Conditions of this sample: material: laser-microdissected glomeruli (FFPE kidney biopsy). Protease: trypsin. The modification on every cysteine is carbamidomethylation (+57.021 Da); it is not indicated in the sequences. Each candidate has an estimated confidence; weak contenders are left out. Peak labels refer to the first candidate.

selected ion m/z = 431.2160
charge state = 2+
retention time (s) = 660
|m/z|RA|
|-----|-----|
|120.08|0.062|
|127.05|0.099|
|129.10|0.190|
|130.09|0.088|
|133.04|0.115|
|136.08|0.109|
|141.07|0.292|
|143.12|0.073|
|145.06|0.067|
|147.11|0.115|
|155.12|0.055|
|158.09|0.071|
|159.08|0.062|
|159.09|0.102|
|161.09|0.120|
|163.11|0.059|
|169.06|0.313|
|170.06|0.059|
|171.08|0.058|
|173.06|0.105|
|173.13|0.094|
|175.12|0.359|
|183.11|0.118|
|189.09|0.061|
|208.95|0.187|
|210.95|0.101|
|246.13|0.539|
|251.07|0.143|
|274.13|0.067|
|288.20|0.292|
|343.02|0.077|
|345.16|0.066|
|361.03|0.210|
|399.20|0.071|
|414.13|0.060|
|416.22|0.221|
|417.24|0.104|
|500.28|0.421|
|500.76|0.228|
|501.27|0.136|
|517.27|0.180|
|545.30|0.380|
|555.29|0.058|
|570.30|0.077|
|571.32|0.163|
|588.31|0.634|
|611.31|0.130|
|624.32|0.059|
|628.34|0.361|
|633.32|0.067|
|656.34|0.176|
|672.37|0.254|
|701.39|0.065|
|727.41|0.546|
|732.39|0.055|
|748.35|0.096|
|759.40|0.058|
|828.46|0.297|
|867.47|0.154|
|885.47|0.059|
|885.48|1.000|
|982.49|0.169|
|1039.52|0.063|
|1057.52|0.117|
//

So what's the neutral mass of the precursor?
860.417 Da, calculated as (m/z − 1.00728) × 2.

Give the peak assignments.
175.12 y_1 +R; 416.22 y_4 +PGS; 517.27 y_5 +T; 588.31 y_6 +A; 701.39 y_7 +L; 345.16 b_3 +CLA; 158.09 y_1-NH3; 399.20 y_4-NH3; 570.30 y_6-H2O; 133.04 a_1; 246.13 a_2

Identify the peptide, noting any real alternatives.
1. CLATPGSR (0.99)

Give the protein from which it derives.
Prolow-density lipoprotein receptor-related protein 1 (LRP1, Q07954), residues 818 to 825 (not unique: other genes encoding it, 1).

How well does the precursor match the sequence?
The expected m/z is 431.2160, making the error 0.0 ppm.